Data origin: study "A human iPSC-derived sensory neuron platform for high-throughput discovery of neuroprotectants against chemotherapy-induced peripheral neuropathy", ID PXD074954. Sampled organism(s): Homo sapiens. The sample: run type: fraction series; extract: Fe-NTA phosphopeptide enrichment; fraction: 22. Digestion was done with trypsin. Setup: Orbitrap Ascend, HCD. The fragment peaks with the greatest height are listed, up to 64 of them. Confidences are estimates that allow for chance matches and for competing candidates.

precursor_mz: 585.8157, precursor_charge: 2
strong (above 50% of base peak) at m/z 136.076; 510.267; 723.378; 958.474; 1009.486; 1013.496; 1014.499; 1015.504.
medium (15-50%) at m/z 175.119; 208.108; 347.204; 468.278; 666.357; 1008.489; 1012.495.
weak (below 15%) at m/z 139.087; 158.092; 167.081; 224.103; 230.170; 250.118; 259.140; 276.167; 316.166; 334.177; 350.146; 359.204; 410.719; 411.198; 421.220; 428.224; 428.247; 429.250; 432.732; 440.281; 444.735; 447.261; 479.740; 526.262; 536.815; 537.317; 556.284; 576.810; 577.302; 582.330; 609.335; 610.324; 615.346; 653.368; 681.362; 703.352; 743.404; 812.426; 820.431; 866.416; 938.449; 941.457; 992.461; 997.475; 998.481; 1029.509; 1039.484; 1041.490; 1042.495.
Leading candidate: [TMTpro]-YFQS[Dehydrated]PSR, probability 70%
Precursor neutral mass: 1169.617 Da
Peak labels: 175.119 (y1 +R), 359.204 (y3 +PS), 428.224 (y4 +S[Dehydrated]), 556.284 (y5 +Q), 703.352 (y6 +F), 468.278 (b1 +[TMTpro]-Y), 615.346 (b2 +F), 743.404 (b3 +Q), 812.426 (b4 +S[Dehydrated]), 158.092 (y1-NH3), 411.198 (y4-NH3), 440.281 (a1), 576.810 (precursor-H2O(2+)), 577.302 (precursor-NH3(2+)), 136.076 (imm(Y))